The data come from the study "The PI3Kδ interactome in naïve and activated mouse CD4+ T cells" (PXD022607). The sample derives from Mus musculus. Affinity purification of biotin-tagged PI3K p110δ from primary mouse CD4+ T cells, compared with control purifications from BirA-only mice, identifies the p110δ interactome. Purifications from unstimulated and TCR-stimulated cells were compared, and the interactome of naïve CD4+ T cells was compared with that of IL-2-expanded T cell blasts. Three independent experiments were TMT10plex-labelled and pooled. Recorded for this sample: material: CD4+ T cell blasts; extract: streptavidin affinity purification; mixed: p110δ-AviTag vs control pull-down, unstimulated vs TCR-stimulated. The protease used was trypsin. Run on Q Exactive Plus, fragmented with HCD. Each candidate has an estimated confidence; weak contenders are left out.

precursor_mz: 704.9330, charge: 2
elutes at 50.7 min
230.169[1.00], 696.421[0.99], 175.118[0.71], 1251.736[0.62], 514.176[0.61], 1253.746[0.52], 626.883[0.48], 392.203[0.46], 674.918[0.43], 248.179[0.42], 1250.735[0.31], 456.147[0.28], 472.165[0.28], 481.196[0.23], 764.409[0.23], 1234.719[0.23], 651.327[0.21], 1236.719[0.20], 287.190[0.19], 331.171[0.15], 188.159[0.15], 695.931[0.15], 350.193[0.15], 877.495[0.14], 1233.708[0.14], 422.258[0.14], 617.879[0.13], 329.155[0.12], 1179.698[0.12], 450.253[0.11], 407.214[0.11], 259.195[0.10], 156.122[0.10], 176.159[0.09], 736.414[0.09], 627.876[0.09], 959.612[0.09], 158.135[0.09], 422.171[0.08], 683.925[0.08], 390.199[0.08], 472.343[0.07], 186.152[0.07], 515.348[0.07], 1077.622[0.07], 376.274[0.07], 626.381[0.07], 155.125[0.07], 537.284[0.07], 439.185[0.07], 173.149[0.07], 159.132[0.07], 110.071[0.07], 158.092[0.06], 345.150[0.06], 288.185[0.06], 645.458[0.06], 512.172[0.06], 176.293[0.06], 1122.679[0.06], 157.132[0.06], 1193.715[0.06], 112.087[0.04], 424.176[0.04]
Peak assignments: 175.118 is y(1), 645.458 is y(3), 959.612 is y(6), 1122.679 is y(7), 287.190 is b(1), 450.253 is b(2), 537.284 is b(3), 651.327 is b(4), 764.409 is b(5), 877.495 is b(6), 617.879 is b(7)++, 158.092 is y(1)-NH3, 515.348 is y(2)-NH3, 259.195 is a(1), 422.258 is a(2), 736.414 is a(5), 695.931 is prec-H2O++, 696.421 is prec-NH3++, 112.087 is imm. R-NH3, 230.169 is whole tag
First choice: [TMT6plex]-GYSNLLK[TMT6plex]R, 99%
Elemental formula: C58[13C]8H111N15[15N]2O16
Error: -6.3 ppm
Matched intensity: 38%
Bond coverage: 7 of 7
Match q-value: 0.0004
Protein: Probable ATP-dependent RNA helicase DDX5 (Ddx5, Q61656)
Position in protein: 517-524
Precursor neutral mass: 1407.851 Da